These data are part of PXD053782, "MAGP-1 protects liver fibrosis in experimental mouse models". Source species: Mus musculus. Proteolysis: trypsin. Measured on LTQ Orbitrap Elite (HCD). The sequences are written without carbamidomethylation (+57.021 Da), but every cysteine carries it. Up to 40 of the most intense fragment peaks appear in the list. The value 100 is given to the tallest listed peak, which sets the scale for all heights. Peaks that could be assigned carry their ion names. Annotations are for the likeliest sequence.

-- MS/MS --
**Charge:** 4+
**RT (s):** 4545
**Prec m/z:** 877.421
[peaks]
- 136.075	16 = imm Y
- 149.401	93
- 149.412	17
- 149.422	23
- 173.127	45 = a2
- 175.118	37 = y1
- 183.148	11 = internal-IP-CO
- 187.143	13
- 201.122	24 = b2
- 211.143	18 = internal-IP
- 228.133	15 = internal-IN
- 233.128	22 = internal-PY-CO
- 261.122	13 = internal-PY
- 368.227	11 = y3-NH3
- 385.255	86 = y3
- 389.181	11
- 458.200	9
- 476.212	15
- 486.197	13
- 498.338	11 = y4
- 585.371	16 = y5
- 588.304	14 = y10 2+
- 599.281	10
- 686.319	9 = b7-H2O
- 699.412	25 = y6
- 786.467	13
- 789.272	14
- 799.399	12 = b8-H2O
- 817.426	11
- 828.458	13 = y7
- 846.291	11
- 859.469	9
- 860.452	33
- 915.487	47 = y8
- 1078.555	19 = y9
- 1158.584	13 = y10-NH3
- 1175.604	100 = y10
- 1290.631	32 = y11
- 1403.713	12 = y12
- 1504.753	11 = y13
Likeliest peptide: TVSYN[-17.0265]GVLGPECGTEDINLTLDPYSENSIPLR, probability 0.35